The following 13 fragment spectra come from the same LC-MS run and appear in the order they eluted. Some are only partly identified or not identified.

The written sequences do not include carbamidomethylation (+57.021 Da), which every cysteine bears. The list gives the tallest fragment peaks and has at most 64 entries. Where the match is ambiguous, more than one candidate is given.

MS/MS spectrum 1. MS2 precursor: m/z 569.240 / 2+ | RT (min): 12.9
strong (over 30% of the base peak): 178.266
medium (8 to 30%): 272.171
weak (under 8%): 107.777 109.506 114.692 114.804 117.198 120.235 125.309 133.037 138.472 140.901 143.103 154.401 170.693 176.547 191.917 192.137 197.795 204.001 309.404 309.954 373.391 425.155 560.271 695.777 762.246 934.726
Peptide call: no confident match

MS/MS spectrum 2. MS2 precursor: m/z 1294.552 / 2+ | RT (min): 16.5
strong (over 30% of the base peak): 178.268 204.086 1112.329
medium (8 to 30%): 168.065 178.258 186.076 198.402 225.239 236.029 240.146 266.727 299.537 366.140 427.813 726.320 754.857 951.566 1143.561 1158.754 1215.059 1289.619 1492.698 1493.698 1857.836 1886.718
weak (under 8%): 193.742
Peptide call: no confident match

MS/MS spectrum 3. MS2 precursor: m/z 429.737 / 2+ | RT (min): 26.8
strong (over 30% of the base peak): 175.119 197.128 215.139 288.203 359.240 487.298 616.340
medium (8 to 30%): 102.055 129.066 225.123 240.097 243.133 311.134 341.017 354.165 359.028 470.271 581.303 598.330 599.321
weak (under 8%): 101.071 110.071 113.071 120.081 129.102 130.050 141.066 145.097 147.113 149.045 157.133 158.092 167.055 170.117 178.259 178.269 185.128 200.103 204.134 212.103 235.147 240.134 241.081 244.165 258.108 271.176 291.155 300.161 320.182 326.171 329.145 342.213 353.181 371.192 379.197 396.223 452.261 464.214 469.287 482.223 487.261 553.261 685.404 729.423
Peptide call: ELEQAIR, 0.98
Protein: Protein kinase C and casein kinase substrate in neurons protein 1 (PACSIN1, A0A096NHL6)
Protein positions: 270-276
Fragment matches:
  101.071 imm. Q
  102.055 a1+
  157.133 AI-CO internal
  158.092 y1-NH3+
  175.119 y1+
  185.128 AI internal
  200.103 QA internal
  215.139 a2+
  225.123 b2-H2O+
  240.097 EQ-H2O internal
  243.133 b2+
  258.108 EQ internal
  271.176 y2-NH3+
  288.203 y2+
  300.161 y5-NH3++
  311.134 EQA-H2O internal
  329.145 EQA internal
  342.213 y3-NH3+
  353.181 LEQ-H2O internal
  354.165 b3-H2O+
  359.240 y3+
  371.192 LEQ internal
  469.287 y4-H2O+
  470.271 y4-NH3+
  482.223 b4-H2O+
  487.298 y4+
  553.261 b5-H2O+
  598.330 y5-H2O+
  616.340 y5+
  729.423 y6+

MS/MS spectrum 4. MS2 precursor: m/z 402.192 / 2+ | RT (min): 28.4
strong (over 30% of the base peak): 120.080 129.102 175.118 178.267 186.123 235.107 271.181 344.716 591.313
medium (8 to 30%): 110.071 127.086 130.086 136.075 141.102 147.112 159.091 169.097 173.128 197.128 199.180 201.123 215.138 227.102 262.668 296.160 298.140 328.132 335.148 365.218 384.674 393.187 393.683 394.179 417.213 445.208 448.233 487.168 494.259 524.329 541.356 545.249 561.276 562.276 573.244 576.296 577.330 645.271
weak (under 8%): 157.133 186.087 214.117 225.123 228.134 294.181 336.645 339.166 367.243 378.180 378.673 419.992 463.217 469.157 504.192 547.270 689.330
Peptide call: no peptide assigned

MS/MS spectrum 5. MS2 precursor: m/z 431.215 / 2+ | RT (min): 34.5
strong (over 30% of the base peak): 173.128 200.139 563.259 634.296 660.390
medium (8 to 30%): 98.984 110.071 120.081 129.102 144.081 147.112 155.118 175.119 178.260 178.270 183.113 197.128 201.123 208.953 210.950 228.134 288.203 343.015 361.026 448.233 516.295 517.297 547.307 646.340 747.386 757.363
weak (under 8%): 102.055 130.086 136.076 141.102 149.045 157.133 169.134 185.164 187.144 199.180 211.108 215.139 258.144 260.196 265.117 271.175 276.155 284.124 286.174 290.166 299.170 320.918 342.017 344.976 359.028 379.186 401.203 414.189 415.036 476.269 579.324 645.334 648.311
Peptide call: NLADCLR, 0.95
Protein: Proteasome subunit beta (PSMB2, A0A096MX69)
Protein positions: 87-93
Fragment matches:
  175.119 y1+
  200.139 a2+
  211.108 b2-NH3+
  228.134 b2+
  271.175 a3+
  288.203 y2+
  299.170 b3+
  448.233 y3+
  563.259 y4+
  634.296 y5+
  747.386 y6+

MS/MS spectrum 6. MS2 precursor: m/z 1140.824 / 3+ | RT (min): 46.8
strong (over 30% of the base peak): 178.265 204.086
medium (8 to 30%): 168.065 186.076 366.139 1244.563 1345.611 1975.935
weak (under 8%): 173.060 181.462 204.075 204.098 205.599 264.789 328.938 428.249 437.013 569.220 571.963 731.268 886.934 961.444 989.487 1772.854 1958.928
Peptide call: unidentified

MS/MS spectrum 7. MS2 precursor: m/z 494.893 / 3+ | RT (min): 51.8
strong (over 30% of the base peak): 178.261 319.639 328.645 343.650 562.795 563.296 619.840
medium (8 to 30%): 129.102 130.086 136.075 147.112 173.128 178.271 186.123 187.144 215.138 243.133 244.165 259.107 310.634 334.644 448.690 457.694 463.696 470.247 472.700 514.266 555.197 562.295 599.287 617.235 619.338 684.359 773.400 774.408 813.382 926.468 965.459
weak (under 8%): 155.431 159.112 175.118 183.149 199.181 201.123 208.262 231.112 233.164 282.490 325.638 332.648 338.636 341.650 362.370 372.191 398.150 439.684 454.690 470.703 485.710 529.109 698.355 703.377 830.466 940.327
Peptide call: MDYFLDVESAHR, 0.90
Protein: Phosphatase and actin regulator (PHACTR1, A0A8I5NBK4)
Protein positions: 6-17
Fragment matches:
  136.075 imm. Y
  175.118 y1+
  470.247 y4+
  599.287 y5+
  698.355 y6+
  813.382 y7+
  926.468 y8+

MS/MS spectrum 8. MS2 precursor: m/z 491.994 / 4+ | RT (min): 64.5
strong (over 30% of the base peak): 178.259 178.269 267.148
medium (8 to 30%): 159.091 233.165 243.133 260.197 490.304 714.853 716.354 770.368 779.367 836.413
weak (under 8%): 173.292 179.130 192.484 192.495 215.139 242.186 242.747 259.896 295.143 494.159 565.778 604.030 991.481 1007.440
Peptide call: unknown

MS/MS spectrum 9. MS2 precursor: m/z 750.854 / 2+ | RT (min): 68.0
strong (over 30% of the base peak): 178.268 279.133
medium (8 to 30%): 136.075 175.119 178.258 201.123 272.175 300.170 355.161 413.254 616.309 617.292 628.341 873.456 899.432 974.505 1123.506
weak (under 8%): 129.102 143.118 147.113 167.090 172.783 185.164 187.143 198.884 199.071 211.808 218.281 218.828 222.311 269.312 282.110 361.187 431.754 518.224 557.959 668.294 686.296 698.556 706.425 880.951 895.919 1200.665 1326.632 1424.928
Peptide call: no peptide assigned

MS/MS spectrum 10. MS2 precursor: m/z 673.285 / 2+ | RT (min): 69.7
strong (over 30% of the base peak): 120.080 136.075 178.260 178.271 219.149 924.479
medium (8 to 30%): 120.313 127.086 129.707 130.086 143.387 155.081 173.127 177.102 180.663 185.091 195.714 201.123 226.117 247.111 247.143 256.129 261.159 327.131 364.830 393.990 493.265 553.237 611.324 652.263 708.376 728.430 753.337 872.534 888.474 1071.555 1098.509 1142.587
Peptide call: unassigned

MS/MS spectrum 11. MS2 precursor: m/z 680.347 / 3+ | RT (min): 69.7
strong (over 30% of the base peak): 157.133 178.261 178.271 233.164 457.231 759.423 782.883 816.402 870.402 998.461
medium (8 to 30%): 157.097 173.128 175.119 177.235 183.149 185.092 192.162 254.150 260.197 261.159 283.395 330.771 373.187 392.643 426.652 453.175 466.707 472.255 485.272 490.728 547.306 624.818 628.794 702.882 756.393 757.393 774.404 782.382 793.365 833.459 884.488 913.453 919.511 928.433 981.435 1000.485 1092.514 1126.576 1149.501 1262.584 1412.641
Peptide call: SPFEIISPPASPPEMVGQR, 0.90
Protein: Microtubule associated protein 1A (MAP1A, A0A096NSP2)
Protein positions: 1806-1824
Fragment matches:
  157.097 a2+
  175.119 y1+
  185.092 b2+
  457.231 y8++
  756.393 b7-H2O+
  774.404 b7+
  816.402 y7+
  913.453 y8+
  1000.485 y9+
  1126.576 b11+

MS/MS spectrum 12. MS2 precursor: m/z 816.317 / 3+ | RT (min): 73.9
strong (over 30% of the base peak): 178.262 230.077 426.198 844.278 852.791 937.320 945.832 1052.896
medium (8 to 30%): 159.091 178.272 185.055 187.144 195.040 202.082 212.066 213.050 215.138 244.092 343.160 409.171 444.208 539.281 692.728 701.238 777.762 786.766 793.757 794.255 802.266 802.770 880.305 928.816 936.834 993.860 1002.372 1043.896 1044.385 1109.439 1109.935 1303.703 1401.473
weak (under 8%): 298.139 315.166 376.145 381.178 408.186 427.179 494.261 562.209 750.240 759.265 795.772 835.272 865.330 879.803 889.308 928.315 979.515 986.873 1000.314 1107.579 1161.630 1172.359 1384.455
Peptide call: not identified

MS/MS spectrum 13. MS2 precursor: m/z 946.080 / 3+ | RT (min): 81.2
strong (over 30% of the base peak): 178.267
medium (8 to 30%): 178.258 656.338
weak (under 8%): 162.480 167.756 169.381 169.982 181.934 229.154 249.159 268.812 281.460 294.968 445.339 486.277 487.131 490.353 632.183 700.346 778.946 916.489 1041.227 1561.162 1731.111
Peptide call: no reliable match

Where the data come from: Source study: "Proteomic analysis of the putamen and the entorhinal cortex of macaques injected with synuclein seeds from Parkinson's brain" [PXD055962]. Experimental condition: organism: Papio (baboon). Enzyme: trypsin. The instrument was Orbitrap Fusion Lumos, and the fragmentation method was HCD.